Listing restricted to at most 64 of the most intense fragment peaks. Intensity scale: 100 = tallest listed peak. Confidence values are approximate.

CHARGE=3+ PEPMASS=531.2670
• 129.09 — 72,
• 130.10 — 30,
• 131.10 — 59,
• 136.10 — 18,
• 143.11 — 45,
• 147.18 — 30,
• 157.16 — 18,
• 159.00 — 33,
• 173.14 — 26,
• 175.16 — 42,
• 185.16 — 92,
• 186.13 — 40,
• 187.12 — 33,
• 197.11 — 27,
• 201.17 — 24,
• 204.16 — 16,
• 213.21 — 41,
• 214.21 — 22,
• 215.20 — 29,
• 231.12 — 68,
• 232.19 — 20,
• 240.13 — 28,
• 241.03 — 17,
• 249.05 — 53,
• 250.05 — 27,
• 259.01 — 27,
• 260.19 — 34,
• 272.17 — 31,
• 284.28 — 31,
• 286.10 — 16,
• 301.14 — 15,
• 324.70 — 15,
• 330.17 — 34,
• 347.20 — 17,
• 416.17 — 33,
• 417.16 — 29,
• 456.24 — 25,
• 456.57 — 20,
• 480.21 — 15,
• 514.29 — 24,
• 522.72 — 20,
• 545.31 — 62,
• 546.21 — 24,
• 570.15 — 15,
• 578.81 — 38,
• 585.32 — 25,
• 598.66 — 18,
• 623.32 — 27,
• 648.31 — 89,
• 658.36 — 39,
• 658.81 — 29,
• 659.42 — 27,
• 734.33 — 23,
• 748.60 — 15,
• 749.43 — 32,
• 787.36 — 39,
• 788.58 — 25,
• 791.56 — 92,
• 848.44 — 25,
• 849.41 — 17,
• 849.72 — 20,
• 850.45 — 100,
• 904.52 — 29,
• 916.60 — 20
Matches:
1) EFAAEEKELELQR (99%)
Chemical formula: C69H110N18O25
Monoisotopic mass: 1590.7890 Da
Error: -6.1 ppm
Bond coverage: 8 of 12
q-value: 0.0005
Order not fixed by the main ion series: E1-F2, A4-E5, E6-K7, L11-Q12
Annotation: 545.31 (y4), 249.05 (a2), 175.16 (y1), 787.36 (y6), 658.36 (y5), 416.17 (y3), 658.81 (y11++), 259.01 (b2-H2O), 623.32 (y10++), 546.21 (y4 M+1), 522.72 (y8++), 286.10 (y2-NH3)

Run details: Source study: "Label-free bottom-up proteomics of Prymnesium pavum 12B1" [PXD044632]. Sample species: Prymnesium parvum. Sample details: strain: 12B1; material: lyophilized cell pellet; extract: tryptic peptides (urea/SDS lysate). Digestion of the proteins employed trypsin. The spectra come from Orbitrap Fusion, and fragmentation was by HCD. The fragment scans are low resolution (about ±0.5 m/z).